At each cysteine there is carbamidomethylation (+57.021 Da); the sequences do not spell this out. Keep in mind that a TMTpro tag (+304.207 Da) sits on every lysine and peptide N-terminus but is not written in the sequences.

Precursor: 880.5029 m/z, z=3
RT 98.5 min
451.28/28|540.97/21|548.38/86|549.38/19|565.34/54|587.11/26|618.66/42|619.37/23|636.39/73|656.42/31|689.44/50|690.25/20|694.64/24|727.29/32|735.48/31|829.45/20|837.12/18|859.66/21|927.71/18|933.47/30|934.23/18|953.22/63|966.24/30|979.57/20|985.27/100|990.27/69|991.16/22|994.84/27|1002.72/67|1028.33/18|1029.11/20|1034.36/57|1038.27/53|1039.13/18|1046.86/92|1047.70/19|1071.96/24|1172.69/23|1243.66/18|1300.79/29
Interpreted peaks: 451.28 = y1 +K | 565.34 = y2 +N | 636.39 = y3 +A | 735.48 = y4 +V | 859.66 = b6 | 1172.69 = b9 +SLL | 587.11 = b9++ | 1300.79 = b10 +Q | 694.64 = b11++ +S | 953.22 = b15++ | 1002.72 = b16++ +V | 1038.27 = b17++ +A | 619.37 = y3-NH3 | 1029.11 = b17-H2O++
Best candidate: GAIILSSLLQSCDLEVANK
Probability correct: 99%
Mods: only the fixed ones
Theoretical neutral mass: 2638.4861 Da
Cleavages seen: 8 of 18
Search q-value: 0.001
Organism: Homo sapiens

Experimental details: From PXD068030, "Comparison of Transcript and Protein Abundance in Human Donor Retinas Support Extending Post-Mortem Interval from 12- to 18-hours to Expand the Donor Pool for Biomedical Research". Material from Homo sapiens was analysed. Experimental condition: material: retina (macular punch inferior to fovea); mixed in multiplex: post-mortem interval 12 h and 18 h, 7 donors; fraction: high pH fraction 34% acetonitrile. Protein cleavage by trypsin. Acquisition details: instrument Orbitrap Eclipse, fragmentation CID. MS2 resolution: low (0.5 m/z tolerance).